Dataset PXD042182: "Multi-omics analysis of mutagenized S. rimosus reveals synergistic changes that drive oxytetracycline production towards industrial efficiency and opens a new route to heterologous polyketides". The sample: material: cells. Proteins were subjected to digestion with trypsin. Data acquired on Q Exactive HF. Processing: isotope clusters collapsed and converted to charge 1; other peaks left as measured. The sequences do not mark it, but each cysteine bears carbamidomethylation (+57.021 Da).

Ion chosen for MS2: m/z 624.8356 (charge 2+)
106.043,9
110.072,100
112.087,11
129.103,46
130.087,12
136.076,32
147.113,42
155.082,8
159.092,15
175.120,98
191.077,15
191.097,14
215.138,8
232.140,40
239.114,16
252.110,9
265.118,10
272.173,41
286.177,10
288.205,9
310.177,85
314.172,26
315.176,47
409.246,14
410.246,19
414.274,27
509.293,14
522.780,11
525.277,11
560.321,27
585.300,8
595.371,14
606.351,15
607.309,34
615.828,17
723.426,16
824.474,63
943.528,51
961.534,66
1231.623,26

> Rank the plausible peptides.
WTHTQGHLLR
Confidence: firm

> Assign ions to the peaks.
175.120 -> y1 +R, 288.205 -> y2 +L, 595.371 -> y5 +GHL, 723.426 -> y6 +Q, 824.474 -> y7 +T, 961.534 -> y8 +H, 943.528 -> y8-H2O, 615.828 -> precursor-H2O²⁺, 239.114 -> internal-TH, 110.072 -> Imm-H, 112.087 -> Imm-R-NH3, 159.092 -> Imm-W